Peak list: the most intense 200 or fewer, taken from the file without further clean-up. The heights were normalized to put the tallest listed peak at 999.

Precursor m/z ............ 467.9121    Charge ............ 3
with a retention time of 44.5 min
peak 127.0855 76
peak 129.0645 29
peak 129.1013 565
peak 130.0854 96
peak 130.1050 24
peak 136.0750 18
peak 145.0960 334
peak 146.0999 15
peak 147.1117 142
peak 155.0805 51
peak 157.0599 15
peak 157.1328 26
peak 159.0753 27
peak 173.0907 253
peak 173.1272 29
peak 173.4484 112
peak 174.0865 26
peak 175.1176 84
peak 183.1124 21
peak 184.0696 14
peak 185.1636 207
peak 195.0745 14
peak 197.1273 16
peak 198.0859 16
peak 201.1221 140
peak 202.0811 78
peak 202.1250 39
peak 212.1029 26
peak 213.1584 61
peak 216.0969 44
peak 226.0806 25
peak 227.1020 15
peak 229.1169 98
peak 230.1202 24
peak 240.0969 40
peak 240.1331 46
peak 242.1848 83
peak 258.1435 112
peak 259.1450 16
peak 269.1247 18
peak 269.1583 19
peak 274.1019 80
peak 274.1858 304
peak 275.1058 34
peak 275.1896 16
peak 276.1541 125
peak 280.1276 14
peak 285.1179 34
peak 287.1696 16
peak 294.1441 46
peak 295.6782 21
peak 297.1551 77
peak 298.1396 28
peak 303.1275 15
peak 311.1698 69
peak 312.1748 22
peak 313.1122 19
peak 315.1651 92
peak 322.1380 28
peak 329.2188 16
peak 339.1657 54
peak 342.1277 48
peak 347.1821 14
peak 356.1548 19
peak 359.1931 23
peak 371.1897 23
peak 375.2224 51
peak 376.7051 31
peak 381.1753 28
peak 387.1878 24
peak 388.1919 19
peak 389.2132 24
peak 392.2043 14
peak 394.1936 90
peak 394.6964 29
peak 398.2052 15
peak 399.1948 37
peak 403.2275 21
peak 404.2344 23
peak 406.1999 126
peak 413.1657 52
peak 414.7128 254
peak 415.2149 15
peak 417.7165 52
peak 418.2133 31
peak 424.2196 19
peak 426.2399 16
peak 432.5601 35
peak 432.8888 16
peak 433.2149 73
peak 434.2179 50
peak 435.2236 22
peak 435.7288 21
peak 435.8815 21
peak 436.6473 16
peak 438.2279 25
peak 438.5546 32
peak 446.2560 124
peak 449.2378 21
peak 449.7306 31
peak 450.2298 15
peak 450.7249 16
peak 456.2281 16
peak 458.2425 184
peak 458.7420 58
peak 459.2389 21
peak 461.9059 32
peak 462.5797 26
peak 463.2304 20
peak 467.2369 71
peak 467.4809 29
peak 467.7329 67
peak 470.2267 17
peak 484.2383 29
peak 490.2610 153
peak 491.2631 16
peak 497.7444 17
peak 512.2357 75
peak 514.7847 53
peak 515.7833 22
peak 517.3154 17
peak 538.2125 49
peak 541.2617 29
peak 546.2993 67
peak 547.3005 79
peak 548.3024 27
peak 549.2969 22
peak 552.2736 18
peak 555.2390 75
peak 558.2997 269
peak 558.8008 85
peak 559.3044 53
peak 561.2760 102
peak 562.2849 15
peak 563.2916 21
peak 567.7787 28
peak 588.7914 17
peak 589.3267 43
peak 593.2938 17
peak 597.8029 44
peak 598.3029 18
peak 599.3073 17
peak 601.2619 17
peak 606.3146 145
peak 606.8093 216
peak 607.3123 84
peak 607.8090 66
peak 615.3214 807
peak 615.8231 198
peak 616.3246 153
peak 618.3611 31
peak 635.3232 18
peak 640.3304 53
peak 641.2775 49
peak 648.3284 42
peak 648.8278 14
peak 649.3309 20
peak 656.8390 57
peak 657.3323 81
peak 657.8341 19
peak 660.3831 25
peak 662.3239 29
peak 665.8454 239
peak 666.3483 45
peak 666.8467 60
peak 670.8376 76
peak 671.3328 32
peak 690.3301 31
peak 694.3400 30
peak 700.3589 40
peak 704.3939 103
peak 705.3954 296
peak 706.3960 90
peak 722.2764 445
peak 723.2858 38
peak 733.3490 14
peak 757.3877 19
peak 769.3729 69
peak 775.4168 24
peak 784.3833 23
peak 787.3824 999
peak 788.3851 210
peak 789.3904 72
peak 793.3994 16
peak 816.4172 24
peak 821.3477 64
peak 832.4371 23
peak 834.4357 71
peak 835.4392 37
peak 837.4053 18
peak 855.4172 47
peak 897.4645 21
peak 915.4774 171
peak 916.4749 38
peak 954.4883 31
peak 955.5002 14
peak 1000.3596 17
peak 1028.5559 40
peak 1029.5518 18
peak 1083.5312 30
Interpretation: ATNSLKPEDAVEK, 0.99
Modified residues: none | Molecular formula: C59H100N16O23 | Calculated monoisotopic mass: 1400.7147 Da | Precursor error: -0.2 ppm | Intensity explained: 58% | Bond coverage: 11 of 12 | Measured neutral mass: 1400.714 Da | Order taken from the database: E8-D9
Marked peaks: 129.1013 -> y1-H2O+; 130.0854 -> y1-NH3+; 130.1050 -> y1-H2O+ 13C; 145.0960 -> a2+; 146.0999 -> a2+ 13C; 147.1117 -> y1+; 155.0805 -> b2-H2O+; 173.0907 -> b2+; 173.1272 -> int(SL-CO); 174.0865 -> int(NS-CO); 183.1124 -> int(SL-H2O); 184.0696 -> int(NS-H2O); 198.0859 -> int(TN-H2O); 201.1221 -> int(SL); 202.0811 -> int(NS); 202.1250 -> int(SL) 13C; 216.0969 -> int(TN); 227.1020 -> int(PE); 229.1169 -> int(VE); 230.1202 -> int(VE) 13C; 242.1848 -> int(LK); 258.1435 -> y2-H2O+; 259.1450 -> y2-H2O+ 13C; 269.1247 -> b3-H2O+; 276.1541 -> y2+; 285.1179 -> int(TNS-H2O); 297.1551 -> int(NSL-H2O); 303.1275 -> int(TNS); 315.1651 -> int(NSL); 329.2188 -> int(SLK); 342.1277 -> int(PED); 356.1548 -> b4-H2O+; 375.2224 -> y3+; 394.1936 -> y7++; 394.6964 -> y7++ 13C; 413.1657 -> int(PEDA); 446.2560 -> y4+; 449.2378 -> y8-H2O++; 449.7306 -> y8-NH3++; 450.2298 -> y8-NH3++ 13C; 458.2425 -> y8++; 458.7420 -> y8++ 13C; 461.9059 -> prec-H2O+++; 470.2267 -> b5-NH3+; 512.2357 -> int(PEDAV); 514.7847 -> y9++; 549.2969 -> y10-H2O++; 558.2997 -> y10++; 558.8008 -> y10++ 13C; 559.3044 -> y10++ 13C2; 606.3146 -> y11-H2O++; 606.8093 -> y11-NH3++; 607.3123 -> y11-NH3++ 13C; 607.8090 -> y11-NH3++ 13C2; 615.3214 -> y11++; 615.8231 -> y11++ 13C; 616.3246 -> y11++ 13C2; 641.2775 -> int(PEDAVE); 656.8390 -> y12-H2O++; 657.3323 -> y12-NH3++; 657.8341 -> y12-NH3++ 13C; 665.8454 -> y12++; 666.3483 -> y12++ 13C; 666.8467 -> y12++ 13C2; 690.3301 -> y6+; 769.3729 -> y7-H2O+; 787.3824 -> y7+; 788.3851 -> y7+ 13C; 789.3904 -> y7+ 13C2; 897.4645 -> y8-H2O+; 915.4774 -> y8+; 916.4749 -> y8+ 13C; 1028.5559 -> y9+; 1029.5518 -> y9+ 13C

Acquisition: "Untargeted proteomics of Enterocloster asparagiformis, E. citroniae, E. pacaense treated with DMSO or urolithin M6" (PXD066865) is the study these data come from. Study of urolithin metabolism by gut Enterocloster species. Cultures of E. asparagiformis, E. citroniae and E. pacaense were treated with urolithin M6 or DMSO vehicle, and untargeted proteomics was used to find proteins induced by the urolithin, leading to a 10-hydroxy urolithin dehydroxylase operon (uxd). The sample: material: cell lysate; treatment: vehicle (DMSO); time: 4 h. Digestion protease: trypsin. For these measurements the instrument was Orbitrap Fusion.